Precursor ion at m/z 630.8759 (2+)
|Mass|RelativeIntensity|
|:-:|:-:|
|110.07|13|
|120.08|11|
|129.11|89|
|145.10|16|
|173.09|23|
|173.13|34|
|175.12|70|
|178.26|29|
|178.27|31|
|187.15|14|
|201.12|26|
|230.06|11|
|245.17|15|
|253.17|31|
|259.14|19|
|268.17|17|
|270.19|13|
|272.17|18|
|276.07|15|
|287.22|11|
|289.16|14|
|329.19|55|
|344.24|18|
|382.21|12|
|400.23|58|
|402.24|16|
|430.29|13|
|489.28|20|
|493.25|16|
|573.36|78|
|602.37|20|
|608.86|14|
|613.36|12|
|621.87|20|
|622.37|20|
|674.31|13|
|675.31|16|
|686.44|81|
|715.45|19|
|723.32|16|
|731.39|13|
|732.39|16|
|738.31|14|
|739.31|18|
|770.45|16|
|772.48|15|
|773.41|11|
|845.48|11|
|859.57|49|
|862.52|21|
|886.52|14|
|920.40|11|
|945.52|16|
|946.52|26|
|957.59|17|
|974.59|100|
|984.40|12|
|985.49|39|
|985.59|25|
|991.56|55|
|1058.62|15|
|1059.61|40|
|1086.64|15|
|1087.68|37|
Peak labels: imm. F (120.08); y1 (175.12); b2-NH3 (253.17); y2-NH3 (259.14); b2 (270.19); b3-NH3 (382.21); y5 (489.28); y6 (602.37); parent-H2O^2 (621.87); parent-H2O^2 13C (622.37); y7 (715.45); b6 (772.48); y8 (862.52); b8 (886.52); a9 (957.59); b9 (985.59); y9 (991.56); b10 (1086.64)
Candidates, best first:
* LREFILGGVTR (99%)
Theoretical neutral mass: 1259.7350 Da
Precursor mass error: +1.8 ppm
Bonds covered: 8 of 10
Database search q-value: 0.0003
Residues whose order the peaks leave open: L1-R2

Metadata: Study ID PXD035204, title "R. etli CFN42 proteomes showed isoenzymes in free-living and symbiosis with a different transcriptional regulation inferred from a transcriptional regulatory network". Species of origin: Rhizobium etli CFN 42. Sample conditions: strain: CFN42; material: bacteroids from root nodules; setting: symbiosis with Phaseolus vulgaris; time: 18 days post-inoculation. The protease here was trypsin. Recorded with HCD fragmentation (instrument: LTQ).